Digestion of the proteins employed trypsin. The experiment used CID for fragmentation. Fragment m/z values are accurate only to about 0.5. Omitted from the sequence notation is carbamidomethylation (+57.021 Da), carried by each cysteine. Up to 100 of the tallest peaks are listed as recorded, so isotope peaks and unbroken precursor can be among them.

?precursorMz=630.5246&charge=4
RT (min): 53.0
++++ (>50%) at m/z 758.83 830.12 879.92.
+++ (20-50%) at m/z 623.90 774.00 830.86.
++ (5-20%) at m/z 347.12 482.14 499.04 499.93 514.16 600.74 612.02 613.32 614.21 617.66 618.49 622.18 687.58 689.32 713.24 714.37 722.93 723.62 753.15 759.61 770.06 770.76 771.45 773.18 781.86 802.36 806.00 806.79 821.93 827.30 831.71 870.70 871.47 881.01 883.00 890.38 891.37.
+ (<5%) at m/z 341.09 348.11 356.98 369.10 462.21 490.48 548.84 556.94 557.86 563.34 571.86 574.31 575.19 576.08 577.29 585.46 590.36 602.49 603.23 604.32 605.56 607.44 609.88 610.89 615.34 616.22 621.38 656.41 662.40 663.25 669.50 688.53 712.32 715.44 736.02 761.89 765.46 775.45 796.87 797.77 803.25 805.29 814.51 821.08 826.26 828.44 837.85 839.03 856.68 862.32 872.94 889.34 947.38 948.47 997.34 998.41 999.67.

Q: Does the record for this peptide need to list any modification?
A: No, there is none to report.

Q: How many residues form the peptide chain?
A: Residues: 20.

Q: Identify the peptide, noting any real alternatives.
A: NMMHIQSDNAYKEDYNTWMK [95%]

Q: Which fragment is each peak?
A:
514.16	b4
758.83	y18+++

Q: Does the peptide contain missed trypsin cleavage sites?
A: 1: after K12.

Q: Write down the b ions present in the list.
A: b4.